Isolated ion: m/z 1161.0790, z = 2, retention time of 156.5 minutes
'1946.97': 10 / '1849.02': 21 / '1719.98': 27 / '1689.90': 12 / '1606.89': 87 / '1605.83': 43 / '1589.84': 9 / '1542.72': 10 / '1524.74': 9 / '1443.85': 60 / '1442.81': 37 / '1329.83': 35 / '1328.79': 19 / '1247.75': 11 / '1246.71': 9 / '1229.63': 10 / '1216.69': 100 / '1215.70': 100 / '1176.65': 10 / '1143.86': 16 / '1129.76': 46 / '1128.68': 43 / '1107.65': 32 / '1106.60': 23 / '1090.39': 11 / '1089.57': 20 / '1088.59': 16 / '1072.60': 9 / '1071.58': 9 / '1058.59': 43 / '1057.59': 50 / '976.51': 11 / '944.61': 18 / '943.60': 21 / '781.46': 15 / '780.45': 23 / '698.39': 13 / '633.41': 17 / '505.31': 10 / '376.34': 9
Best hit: TDGTVEIYNLSANYFQEK[TMT6plex] (confidence 99%)
Modified residues: a TMT 6/10/11-plex tag on K18 | Molecular formula: C101[13C]4H158N23[15N]O35 | Calculated monoisotopic mass: 2320.1426 Da | Matched intensity: 49% | Backbone bonds with an ion: 12 of 17 | Observed mass: 2320.143 Da
Annotated peaks: 376.34 y1, 505.31 y2, 633.41 y3, 698.39 b7-H2O, 780.45 y4, 781.46 y4 M+1, 943.60 y5, 976.51 b9-NH3, 1057.59 y6, 1088.59 b10-H2O, 1089.57 b10-NH3, 1090.39 b10-NH3 M+1, 1106.60 b10, 1128.68 y7, 1176.65 b11-NH3, 1215.70 y8, 1246.71 b12-H2O, 1247.75 b12-NH3, 1328.79 y9, 1442.81 y10, 1524.74 b14-NH3, 1605.83 y11, 1946.97 y14

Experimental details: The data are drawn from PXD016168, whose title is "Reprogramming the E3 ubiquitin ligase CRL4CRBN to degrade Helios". Species of origin: Homo sapiens. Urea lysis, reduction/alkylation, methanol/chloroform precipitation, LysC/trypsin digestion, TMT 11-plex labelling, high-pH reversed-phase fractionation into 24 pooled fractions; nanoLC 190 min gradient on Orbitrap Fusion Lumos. Sample details: run type: fraction series; strain: Jurkat; material: cells; health: T-cell acute lymphoblastic leukemia cell line; time: 4 hours; tmt channels: vehicle (DMSO) x3, ALV1 1 µM, ALV2 1 µM; fraction: 23. Cleaved with trypsin. Fragmentation: CID; instrument: Orbitrap Fusion Lumos. Fragment m/z values are accurate only to about 0.5.